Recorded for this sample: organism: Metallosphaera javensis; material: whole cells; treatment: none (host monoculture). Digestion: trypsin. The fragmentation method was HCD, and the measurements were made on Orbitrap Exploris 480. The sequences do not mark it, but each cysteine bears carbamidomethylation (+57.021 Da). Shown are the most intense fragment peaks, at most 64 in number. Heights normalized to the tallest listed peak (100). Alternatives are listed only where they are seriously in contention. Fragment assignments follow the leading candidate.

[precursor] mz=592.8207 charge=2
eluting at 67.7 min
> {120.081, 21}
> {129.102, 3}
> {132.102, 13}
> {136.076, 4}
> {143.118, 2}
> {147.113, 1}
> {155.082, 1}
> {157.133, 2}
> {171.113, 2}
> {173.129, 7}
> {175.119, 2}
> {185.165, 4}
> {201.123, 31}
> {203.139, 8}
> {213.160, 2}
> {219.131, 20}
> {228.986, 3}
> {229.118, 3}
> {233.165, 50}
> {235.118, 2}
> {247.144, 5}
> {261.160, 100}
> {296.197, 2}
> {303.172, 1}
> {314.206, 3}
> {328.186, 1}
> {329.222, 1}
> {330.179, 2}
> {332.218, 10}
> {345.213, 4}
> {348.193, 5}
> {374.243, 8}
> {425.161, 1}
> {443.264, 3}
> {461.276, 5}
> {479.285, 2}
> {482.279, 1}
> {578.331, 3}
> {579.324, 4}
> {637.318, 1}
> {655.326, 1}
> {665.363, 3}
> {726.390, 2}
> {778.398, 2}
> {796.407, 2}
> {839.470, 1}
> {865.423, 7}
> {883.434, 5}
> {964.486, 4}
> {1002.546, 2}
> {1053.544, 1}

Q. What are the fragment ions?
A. y(1) +L = 132.102, y(2) +A = 203.139, b(2) +DL = 229.118, b(3) +V = 328.186, b(5) +LH = 578.331, b(6) +S = 665.363, b(7) +M = 796.407, b(8) +S = 883.434, b(10) +VA = 1053.544, b(7)-18 = 778.398, b(8)-18 = 865.423, b(9)-18 = 964.486, a(2) = 201.123

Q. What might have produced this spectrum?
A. DLVLHSMSVAL [almost certain, 99%]

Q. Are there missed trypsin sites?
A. There are none.

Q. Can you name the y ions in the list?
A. y1 and y2.

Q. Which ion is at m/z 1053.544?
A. The peak at m/z 1053.544 is the ion b(10), which here means the first 10 residues (DLVLHSMSVA), charge 1+.